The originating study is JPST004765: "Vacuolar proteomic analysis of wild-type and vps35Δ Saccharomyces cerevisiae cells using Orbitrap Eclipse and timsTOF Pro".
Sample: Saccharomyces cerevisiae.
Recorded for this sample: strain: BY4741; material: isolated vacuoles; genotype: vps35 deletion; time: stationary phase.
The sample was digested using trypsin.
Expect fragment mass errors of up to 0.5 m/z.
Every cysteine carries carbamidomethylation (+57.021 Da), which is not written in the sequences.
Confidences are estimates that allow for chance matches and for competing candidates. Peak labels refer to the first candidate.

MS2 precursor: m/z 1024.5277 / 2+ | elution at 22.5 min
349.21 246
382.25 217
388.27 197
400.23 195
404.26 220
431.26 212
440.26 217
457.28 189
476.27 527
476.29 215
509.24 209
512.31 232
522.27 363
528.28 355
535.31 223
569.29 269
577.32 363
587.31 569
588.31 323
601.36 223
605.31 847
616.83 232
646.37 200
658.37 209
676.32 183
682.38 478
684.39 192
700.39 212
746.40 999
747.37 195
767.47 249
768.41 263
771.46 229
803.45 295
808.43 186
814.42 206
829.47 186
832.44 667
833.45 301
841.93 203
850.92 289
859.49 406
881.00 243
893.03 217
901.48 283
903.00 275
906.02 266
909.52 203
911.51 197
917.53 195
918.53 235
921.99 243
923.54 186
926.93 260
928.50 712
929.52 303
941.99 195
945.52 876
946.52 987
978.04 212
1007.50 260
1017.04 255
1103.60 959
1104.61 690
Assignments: 388.27 is y4 | 476.27 is b5 | 577.32 is a6 | 587.31 is b6-H2O | 605.31 is b6 | 700.39 is b7-H2O | 746.40 is y8 | 747.37 is y8 isotope | 814.42 is b8-H2O | 832.44 is b8 | 833.45 is b8 isotope | 859.49 is y9 | 881.00 is y17(2+) | 917.53 is a9 | 928.50 is b9-NH3 | 929.52 is b9-NH3 isotope | 945.52 is b9 | 1103.60 is y11 | 1104.61 is y11 isotope
Proposed peptide: STVSTEINLPFITADASGPK (confidence 0.90)
PTMs: none; Chemical formula: C90H146N22O32; Theoretical neutral mass: 2047.0474 Da; Share of listed intensity explained: 45%; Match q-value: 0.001; From protein: Import motor subunit, mitochondrial (SSC1, P0CS90); Location: 298-317; Protein's organism: Saccharomyces cerevisiae; Observed mass: 2047.041 Da; Termini: one end was not made by the enzyme; Order taken from the database: S1-V3, S4-T5, I7-N8, P10-F11, T13-A16, S17-K20